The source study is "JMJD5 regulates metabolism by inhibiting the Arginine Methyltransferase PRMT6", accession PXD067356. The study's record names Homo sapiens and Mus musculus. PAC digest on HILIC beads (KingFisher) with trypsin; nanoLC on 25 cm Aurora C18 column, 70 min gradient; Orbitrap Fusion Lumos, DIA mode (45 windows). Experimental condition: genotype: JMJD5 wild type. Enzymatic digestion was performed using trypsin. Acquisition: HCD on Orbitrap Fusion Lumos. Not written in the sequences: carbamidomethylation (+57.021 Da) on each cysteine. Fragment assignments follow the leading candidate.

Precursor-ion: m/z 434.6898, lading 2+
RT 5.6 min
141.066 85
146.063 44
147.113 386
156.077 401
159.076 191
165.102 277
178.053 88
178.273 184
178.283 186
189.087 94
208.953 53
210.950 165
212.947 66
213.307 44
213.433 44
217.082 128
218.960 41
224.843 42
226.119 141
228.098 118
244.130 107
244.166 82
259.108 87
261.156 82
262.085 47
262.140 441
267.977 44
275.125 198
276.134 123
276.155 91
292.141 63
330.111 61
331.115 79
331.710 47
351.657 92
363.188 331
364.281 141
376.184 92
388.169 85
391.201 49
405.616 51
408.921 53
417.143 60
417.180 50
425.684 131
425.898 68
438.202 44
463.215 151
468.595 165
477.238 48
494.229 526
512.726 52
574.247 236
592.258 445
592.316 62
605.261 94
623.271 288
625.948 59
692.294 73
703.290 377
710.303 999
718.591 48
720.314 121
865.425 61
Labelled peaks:
  147.113 y1
  276.155 y2
  363.188 y3
  494.229 y4
  623.271 y5
  710.303 y6
  159.076 b2
  605.261 y5-H2O
  692.294 y6-H2O
  141.066 b2-H2O
  228.098 b3-H2O
  425.684 precursor-H2O++
Match: GTSEMSEK (prob. 99%)
Modified residues: none
Elemental formula: C33H57N9O16S
Explained intensity: 35%
Bonds covered: 6 of 7
Protein's organism: Homo sapiens
Stretches of unproven order: G1-T2